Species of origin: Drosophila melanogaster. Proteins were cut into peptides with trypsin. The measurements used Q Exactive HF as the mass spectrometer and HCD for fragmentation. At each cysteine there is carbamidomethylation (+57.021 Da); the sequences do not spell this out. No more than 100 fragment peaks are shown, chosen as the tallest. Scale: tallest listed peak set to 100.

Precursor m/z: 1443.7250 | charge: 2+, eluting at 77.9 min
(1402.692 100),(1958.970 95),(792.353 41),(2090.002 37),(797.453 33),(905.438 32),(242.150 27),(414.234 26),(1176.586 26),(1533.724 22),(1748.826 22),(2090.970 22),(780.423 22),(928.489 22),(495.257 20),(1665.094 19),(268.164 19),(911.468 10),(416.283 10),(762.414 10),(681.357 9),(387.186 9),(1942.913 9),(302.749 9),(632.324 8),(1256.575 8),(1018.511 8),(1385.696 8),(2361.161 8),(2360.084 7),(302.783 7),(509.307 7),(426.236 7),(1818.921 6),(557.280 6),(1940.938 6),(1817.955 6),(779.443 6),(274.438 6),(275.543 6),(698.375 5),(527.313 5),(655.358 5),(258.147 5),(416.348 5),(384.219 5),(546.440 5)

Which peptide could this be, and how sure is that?
1. ATLQIGNVMPLSQMPEGTIICNLEEK, almost certain

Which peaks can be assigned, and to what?
- 632.32: y(5)
- 792.35: y(6)
- 905.44: y(7)
- 1018.51: y(8)
- 1176.59: y(10)
- 1402.69: y(12)
- 1533.72: y(13)
- 1748.83: y(15)
- 1958.97: y(17)
- 2090.00: y(18)
- 2360.08: y(21)
- 414.23: b(4)
- 527.31: b(5)
- 698.38: b(7)
- 797.45: b(8)
- 928.49: b(9)
- 258.15: y(2)-H2O
- 387.19: y(3)-H2O
- 1940.94: y(17)-H2O
- 268.16: b(3)-H2O
- 509.31: b(5)-H2O
- 681.36: b(7)-NH3
- 779.44: b(8)-H2O
- 780.42: b(8)-NH3
- 911.47: b(9)-NH3
- 242.15: internal LQ
- 426.24: internal PLSQ

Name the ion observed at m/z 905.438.
Identity of m/z 905.438: y(7) - the last 7 residues (ICNLEEK), charge 1+.